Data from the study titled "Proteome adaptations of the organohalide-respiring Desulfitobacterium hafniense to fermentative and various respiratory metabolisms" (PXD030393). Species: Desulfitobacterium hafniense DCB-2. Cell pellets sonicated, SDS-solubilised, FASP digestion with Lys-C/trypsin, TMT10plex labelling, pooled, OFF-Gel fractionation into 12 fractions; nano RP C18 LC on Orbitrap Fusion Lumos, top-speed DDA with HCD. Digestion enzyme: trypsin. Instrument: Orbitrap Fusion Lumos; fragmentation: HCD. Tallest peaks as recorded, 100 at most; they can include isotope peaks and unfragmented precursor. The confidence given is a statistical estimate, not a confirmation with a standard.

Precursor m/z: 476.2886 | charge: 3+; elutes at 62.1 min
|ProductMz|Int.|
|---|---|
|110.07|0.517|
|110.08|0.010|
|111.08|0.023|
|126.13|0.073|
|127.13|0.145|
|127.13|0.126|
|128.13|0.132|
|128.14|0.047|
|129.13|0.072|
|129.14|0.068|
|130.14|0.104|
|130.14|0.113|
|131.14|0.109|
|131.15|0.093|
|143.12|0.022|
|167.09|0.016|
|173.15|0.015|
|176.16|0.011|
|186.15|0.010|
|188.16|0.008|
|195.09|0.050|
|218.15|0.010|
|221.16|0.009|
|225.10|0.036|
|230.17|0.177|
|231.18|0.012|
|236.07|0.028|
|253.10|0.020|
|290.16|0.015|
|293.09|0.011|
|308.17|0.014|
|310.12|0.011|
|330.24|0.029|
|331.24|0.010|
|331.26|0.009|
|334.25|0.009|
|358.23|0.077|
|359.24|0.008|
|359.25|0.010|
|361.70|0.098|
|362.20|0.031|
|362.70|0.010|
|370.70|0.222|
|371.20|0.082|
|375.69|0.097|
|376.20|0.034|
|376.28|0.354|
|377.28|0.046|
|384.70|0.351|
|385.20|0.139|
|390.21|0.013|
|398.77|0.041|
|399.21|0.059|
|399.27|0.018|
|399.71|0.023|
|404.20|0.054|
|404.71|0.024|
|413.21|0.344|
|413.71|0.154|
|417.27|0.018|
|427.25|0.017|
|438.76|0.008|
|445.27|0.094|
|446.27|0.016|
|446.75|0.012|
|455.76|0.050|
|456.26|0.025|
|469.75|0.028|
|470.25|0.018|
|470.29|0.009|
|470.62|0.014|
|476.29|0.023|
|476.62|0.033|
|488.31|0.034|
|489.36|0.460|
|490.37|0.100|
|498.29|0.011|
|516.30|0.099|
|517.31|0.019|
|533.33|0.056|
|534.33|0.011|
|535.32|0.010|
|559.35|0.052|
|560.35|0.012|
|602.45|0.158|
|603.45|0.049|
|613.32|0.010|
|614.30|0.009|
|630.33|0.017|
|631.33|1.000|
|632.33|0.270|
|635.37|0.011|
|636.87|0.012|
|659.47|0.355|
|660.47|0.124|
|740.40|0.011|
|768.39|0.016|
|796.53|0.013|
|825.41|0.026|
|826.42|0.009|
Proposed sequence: [TMT6plex]-QSADHGLLK[TMT6plex]
Chance of being right: 0.99
Modified residues: a TMT 6/10/11-plex tag on the N-terminus and a TMT 6/10/11-plex tag on K9
Error: +6.6 ppm
Explained intensity: 87%
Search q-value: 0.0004
Order not fixed by the main ion series: none
Labelled peaks:
110.07,H immonium
111.08,H immonium M+1
126.13,reporter ion
127.13,reporter ion
127.13,reporter ion
128.13,reporter ion
128.14,reporter ion
129.13,reporter ion
129.14,reporter ion
130.14,reporter ion
130.14,reporter ion
131.14,reporter ion
131.15,reporter ion
167.09,internal HG-CO
195.09,internal HG
225.10,internal DH-CO
230.17,intact tag
231.18,intact tag M+1
253.10,internal DH
308.17,internal HGL
310.12,internal DHG
330.24,y4++
358.23,b1
359.24,b1 M+1
359.25,y1-NH3
375.69,b5-H2O++
376.20,b5-H2O++ M+1
376.28,y1
377.28,y1 M+1
384.70,b5++
385.20,b5++ M+1
398.77,y5++
399.27,y5++ M+1
404.20,b6-H2O++
404.71,b6-H2O++ M+1
413.21,b6++
413.71,b6++ M+1
417.27,a2
427.25,b2-H2O
445.27,b2
446.27,b2 M+1
469.75,b7++
470.25,b7++ M+1
470.29,parent-H2O+++
470.62,parent-H2O+++ M+1
476.29,parent+++
476.62,parent+++ M+1
488.31,a3
489.36,y2
490.37,y2 M+1
498.29,b3-H2O
516.30,b3
517.31,b3 M+1
535.32,y8++
602.45,y3
603.45,y3 M+1
613.32,b4-H2O
614.30,b4-NH3
631.33,b4
632.33,b4 M+1
659.47,y4
660.47,y4 M+1
740.40,a5
768.39,b5
796.53,y5
825.41,b6
826.42,b6 M+1